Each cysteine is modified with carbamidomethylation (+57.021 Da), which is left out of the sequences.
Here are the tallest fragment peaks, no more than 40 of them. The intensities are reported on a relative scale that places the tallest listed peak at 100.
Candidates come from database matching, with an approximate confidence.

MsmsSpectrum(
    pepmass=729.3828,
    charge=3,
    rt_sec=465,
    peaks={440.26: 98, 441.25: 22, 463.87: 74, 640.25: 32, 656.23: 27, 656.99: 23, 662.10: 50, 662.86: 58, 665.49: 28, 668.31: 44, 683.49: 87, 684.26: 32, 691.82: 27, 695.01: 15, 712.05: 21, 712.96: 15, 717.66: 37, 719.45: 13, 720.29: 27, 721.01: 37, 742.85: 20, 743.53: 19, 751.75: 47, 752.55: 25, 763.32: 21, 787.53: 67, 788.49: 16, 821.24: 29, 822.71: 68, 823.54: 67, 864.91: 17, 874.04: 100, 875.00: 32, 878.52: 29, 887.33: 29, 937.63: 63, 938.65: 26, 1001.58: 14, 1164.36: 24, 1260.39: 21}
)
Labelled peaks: 440.26 = y4; 441.25 = y4 isotope; 463.87 = y9(2+); 640.25 = y6; 656.23 = a7; 668.31 = y19(3+); 683.49 = y13(2+); 691.82 = y20(3+); 742.85 = y14-H2O(2+); 751.75 = y14(2+); 787.53 = y15(2+); 821.24 = b8; 822.71 = y16(2+); 864.91 = b17-H2O(2+); 874.04 = b17(2+); 887.33 = y17(2+); 937.63 = y18(2+); 1001.58 = y19(2+); 1260.39 = b12
Peptide call: LAQTQAAHPVQDGTKAEPAPR (confident, 99%)
Mods: none; Elemental formula: C93H152N30O31; Monoisotopic mass: 2185.1240 Da; Error: +1.2 ppm; Share of listed intensity explained: 59%; Bond coverage: 11 of 20; Measured neutral mass: 2185.127 Da

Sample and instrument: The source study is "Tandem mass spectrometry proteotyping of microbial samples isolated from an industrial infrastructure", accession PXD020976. Protease for the digest: trypsin. Instrument = LTQ Orbitrap. The fragment scans are low resolution (about ±0.5 m/z).